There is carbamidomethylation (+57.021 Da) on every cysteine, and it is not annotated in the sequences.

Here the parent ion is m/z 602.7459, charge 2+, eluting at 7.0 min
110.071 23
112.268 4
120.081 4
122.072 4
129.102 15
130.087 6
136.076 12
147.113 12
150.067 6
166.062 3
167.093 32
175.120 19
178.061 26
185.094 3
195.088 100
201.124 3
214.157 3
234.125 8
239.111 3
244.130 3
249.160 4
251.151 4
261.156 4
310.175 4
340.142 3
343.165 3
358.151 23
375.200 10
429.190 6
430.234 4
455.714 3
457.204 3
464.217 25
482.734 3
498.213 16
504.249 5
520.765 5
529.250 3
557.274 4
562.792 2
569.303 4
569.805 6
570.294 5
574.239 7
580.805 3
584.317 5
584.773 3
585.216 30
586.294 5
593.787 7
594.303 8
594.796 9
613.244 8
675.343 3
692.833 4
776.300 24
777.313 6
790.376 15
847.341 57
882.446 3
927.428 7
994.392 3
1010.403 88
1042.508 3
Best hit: GHYAYDCYR
How sure: very high, 99%
Modified residues: only the fixed ones
Chemical formula: C53H69N15O16S
Theoretical neutral mass: 1203.4767 Da
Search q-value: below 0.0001
Precursor neutral mass: 1203.477 Da
Residues whose order the peaks leave open: C7-Y8
Explained peaks: immonium H (110.071); immonium Y (136.076); a2 (167.093); y1 (175.120); b2 (195.088); b3-H2O (340.142); b3 (358.151); b4 (429.190); y3 (498.213); y8 2+ (574.239); y4 (613.244); y5 (776.300); y6 (847.341); y7 (1010.403)

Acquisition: The biological source of the sample is Scophthalmus maximus. Experimental condition: material: liver lipid droplets; time: 48 hours post-injection; treatment: PBS injection (control). The peptides result from digestion with trypsin. Instrument: Q Exactive HF, HCD.